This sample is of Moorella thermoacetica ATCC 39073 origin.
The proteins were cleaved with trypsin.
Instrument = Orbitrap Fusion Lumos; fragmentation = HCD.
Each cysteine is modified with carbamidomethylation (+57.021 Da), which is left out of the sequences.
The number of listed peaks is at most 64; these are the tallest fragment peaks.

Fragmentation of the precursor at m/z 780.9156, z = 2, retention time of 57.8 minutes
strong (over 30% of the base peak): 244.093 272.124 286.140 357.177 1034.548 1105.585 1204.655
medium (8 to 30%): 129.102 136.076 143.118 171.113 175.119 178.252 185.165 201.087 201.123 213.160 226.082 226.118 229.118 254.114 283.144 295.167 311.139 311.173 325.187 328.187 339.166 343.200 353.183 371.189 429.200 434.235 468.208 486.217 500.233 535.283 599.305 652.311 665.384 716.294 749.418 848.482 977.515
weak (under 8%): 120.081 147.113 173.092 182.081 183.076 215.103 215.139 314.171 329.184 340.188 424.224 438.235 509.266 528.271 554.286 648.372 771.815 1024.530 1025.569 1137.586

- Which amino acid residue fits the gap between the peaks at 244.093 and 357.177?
  The gap equals 113.084 and corresponds to leucine or isoleucine (L/I), which has a residue mass of 113.084.

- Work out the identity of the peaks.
  y1 175.119
y4 434.235
y5 535.283
y6 648.372
y7 749.418
y8 848.482
y10 1034.548
y11 1105.585
y12 1204.655
b2 244.093
b3 357.177
b2-H2O 226.082
b3-H2O 339.166
b4-H2O 438.235
a3 329.184
internal VA-CO 143.118
internal VA 171.113
internal IV-CO 185.165
internal VT 201.123
internal IV 213.160
internal TL 215.139
internal EV 229.118
internal GEV 286.140

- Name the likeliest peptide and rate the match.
  ENIVAGEVTLTGTTR
Estimated probability: 0.99

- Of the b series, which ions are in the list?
  b2 and b3.